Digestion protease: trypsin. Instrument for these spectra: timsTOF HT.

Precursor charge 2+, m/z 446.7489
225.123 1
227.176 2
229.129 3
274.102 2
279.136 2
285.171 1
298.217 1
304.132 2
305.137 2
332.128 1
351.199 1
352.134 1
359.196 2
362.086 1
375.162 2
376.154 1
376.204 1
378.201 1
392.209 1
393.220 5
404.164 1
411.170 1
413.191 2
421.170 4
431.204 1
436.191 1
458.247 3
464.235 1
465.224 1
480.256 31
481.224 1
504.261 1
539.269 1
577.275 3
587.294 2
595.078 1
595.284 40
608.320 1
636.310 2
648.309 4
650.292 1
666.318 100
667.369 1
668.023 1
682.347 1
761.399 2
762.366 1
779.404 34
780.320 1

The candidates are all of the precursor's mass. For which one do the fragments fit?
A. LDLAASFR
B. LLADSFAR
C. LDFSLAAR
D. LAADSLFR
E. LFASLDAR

The answer is LLADSFAR, option B.

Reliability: 0.99
Fragment assignments: 227.18 (b2); 229.13 (y2-NH3); 274.10 (int ADS); 298.22 (b3); 376.20 (y3-NH3); 393.22 (y3); 421.17 (int ADSF); 480.26 (y4); 577.28 (y5-H2O); 595.28 (y5); 648.31 (y6-H2O); 666.32 (y6); 761.40 (y7-H2O); 762.37 (y7-NH3); 779.40 (y7)